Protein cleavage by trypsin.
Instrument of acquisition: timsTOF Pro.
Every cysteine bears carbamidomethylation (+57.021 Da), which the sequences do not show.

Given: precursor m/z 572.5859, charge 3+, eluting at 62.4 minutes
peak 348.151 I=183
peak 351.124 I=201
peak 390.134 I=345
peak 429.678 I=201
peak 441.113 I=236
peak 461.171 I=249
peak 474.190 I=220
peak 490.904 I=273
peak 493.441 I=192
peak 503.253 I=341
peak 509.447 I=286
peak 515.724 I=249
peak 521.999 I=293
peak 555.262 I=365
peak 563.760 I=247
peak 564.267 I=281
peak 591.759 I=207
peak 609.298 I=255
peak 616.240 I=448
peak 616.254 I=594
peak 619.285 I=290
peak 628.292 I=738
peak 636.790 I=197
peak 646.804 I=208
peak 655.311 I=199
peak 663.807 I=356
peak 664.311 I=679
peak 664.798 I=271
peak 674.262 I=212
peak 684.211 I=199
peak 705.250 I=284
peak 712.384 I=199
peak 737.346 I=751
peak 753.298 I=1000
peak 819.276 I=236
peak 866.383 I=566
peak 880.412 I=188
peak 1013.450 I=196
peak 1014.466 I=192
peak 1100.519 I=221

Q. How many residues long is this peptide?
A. It has 14 residues.

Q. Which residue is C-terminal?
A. The residue is lysine (K).

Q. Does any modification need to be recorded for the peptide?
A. Yes, it bears cyclisation to pyroglutamate on the N-terminus.

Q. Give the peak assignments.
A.
| m/z | ion |
|---|---|
| 348.151 | int. FAE |
| 461.171 | b4 |
| 555.262 | y9-NH3²⁺ |
| 563.760 | y9²⁺ |
| 616.254 | y5 |
| 619.285 | y10-H2O²⁺ |
| 628.292 | y10²⁺ |
| 655.311 | y11-NH3²⁺ |
| 663.807 | y11²⁺ |
| 737.346 | y12²⁺ |
| 753.298 | y6 |
| 866.383 | y7 |
| 1013.450 | y8 |
| 1100.519 | b9 |

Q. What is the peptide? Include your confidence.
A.
1) [Gln->pyro-Glu]-QMFAELFLHCDHGK: 99%

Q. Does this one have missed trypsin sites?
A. Missed cleavages: none.